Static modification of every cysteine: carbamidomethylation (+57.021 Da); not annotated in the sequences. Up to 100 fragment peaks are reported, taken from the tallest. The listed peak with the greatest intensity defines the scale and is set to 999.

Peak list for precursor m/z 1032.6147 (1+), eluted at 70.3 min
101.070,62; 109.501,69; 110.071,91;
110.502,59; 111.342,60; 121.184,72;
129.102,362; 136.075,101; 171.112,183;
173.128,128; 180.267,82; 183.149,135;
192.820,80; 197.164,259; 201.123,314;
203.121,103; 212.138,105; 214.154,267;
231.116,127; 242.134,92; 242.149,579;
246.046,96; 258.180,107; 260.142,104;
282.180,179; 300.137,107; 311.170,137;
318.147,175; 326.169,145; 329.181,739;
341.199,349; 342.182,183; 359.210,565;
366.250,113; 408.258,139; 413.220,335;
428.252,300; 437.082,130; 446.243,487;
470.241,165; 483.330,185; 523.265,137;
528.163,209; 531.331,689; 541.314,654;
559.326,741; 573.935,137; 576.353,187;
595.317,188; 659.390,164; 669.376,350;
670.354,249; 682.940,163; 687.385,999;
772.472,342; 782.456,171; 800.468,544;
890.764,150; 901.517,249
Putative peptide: KMVSIQITL
Est. probability: 0.99
Calculated monoisotopic mass: 1031.6049 Da | Matched intensity: 54% | Bonds covered: 7 of 8 | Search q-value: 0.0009 | Precursor neutral mass: 1031.607 Da | Order not shown by the fragments: K1-M2
Fragment ions: 101.07 [immonium Q], 260.14 [b2], 300.14 [int(MVS-H2O)], 311.17 [int(SIQ-H2O)], 318.15 [int(MVS)], 329.18 [int(SIQ)], 359.21 [b3], 428.25 [int(VSIQ)], 446.24 [b4], 531.33 [a5], 541.31 [b5-H2O], 559.33 [b5], 659.39 [a6], 669.38 [b6-H2O], 670.35 [b6-NH3], 687.39 [b6], 772.47 [a7], 782.46 [b7-H2O], 800.47 [b7], 901.52 [b8]

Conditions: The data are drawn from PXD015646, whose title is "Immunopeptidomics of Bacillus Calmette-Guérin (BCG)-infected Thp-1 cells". The study looks for mycobacterial peptides presented by HLA molecules on THP-1 macrophages infected with BCG, to find new tuberculosis vaccine antigens. HLA class I (W6/32) peptides were eluted from infected cells under several conditions (live or heat-killed BCG, with or without IFN-gamma plus anti-IL10, harvested at 1 or 7 days). Each sample was split into two HPLC fraction pools. Experimental condition: organism: Homo sapiens infected with Mycobacterium bovis BCG; strain: THP-1; material: macrophage-like cells (PMA-differentiated); treatment: infection with BCG-GFP; extract: HLA class I-bound peptides (W6/32 immunoprecipitation); fraction: pooled odd HPLC fractions. A protease was not used on the sample before the peptides were measured. MS used: Orbitrap Fusion Lumos.